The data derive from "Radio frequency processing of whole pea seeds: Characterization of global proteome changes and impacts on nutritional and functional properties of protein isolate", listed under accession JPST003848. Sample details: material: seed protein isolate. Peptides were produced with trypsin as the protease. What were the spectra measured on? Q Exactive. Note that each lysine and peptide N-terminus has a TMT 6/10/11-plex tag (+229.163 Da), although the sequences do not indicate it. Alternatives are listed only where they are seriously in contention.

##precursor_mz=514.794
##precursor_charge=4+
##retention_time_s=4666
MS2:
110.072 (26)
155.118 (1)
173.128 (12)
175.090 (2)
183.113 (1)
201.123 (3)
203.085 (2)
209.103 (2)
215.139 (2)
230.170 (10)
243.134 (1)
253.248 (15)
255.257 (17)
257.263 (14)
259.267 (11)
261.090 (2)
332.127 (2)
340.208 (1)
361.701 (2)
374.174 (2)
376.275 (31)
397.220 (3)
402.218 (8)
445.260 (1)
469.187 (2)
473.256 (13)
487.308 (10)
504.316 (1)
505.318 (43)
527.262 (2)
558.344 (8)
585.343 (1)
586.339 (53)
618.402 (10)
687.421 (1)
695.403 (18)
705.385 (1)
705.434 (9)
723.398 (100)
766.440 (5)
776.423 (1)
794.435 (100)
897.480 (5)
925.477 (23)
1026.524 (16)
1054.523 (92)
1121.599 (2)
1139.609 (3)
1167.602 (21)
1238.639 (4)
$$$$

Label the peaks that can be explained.
723.398 b5 | 794.435 b6 | 1054.523 b8 | 586.339 b4 | 505.318 y2 | 376.275 y1 | 110.072 imm. H | 925.477 b7 | 1167.602 b9 | 695.403 a5 | 1026.524 a8 | 473.256 b3 | 173.128 internal-LS-CO | 230.170 cleaved tag | 487.308 y2-H2O | 618.402 y3 | 705.434 y4 | 558.344 a4 | 402.218 b2 | 766.440 a6 | 897.480 a7 | 1238.639 b10 | 1139.609 a9 | 201.123 internal-LS | 215.139 internal-EL-CO | 175.090 internal-AM-CO | 209.103 internal-HA | 203.085 internal-AM | 261.090 internal-ME | 374.174 internal-MEL | 332.127 internal-AME | 469.187 internal-HAME | 445.260 a3 | 687.421 y4-H2O | 776.423 b13²⁺ | 183.113 internal-LS-H2O | 243.134 internal-EL | 705.385 b5-H2O

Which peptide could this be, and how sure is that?
1) GDALHAMELALSLEK [secure]

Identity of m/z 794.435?
m/z 794.435 represents b6, namely the first 6 residues (GDALHA), charge 1+.

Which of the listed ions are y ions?
y1, y2, y3 and y4.

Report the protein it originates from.
Ferritin (KIW84_021040, A0A9D4YB96, Pisum sativum), residues 204 to 218; number of other genes with the same peptide: 1.

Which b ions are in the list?
b2, b3, b4, b5, b6, b7, b8, b9, b10 and b13.